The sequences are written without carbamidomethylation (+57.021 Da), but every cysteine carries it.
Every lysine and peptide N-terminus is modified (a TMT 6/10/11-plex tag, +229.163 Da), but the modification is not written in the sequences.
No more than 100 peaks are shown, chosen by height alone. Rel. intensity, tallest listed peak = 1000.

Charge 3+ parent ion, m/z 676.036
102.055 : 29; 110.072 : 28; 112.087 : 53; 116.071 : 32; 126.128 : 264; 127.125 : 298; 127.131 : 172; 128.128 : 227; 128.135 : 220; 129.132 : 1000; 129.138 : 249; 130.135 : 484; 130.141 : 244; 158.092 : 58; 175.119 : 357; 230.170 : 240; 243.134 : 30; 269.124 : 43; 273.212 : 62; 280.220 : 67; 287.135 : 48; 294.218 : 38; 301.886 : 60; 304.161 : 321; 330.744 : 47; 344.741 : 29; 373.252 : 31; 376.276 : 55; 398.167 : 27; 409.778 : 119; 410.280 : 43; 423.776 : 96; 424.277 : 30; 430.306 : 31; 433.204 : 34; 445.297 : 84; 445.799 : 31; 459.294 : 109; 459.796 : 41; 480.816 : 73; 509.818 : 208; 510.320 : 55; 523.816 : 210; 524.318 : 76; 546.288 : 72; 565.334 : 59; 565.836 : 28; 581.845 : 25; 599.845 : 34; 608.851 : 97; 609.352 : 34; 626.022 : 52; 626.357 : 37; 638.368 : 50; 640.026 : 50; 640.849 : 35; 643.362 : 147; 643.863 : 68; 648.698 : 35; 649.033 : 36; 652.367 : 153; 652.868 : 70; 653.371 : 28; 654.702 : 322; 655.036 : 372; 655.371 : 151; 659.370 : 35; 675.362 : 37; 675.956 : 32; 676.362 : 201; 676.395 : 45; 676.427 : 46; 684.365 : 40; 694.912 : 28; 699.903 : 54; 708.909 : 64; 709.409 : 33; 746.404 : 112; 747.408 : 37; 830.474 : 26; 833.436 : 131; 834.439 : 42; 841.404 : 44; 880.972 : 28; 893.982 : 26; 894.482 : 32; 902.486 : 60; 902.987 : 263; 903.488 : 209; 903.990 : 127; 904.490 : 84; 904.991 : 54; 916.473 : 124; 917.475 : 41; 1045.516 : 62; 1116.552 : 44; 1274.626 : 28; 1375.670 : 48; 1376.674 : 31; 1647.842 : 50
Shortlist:
1) KTGTAEM[Oxidation]SSILEER [confident, 99%]
Mods: oxidation on M7
Theoretical neutral mass: 2025.0818 Da
Explained intensity: 65%
Bonds covered: 13 of 13
Protein: ATP synthase F(1) complex subunit alpha, mitochondrial (Atp5f1a, Q03265)
Protein positions: 45-58
Species: Mus musculus
Specificity: one end was not made by the enzyme
Order not fixed by the main ion series: none
Explained peaks: 175.119 y1, 304.161 y2, 433.204 y3, 546.288 y4, 659.370 y5, 746.404 y6, 833.436 y7, 294.218 b1^2, 344.741 b2^2, 373.252 b3^2, 423.776 b4^2, 459.294 b5^2, 523.816 b6^2, 640.849 b8^2, 684.365 b9^2, 158.092 y1-17, 287.135 y2-17, 916.473 y8-64, 1045.516 y9-64, 1116.552 y10-64, 1274.626 y12-64, 1375.670 y13-64, 654.702 precursor-64^3, 102.055 E immonium, 112.087 R-17 immonium, 230.170 whole tag, 126.128 reporter ion, 127.125 reporter ion, 127.131 reporter ion, 128.128 reporter ion, 128.135 reporter ion, 129.132 reporter ion, 129.138 reporter ion, 130.135 reporter ion, 130.141 reporter ion, 424.277 b4^2 13C, 459.796 b5^2 13C, 524.318 b6^2 13C, 655.036 precursor-64^3 13C, 655.371 precursor-64^3 13C2, 747.408 y6 13C, 834.439 y7 13C, 917.475 y8-64 13C, 1376.674 y13-64 13C

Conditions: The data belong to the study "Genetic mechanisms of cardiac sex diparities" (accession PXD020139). In terms of species, the sample is from Mus musculus. The sample: material: heart; mixed conditions: sexes and strains or genotypes in one TMT set; fraction: 3. The digesting enzyme was trypsin. Spectra were acquired by HCD fragmentation; the instrument was Q Exactive HF.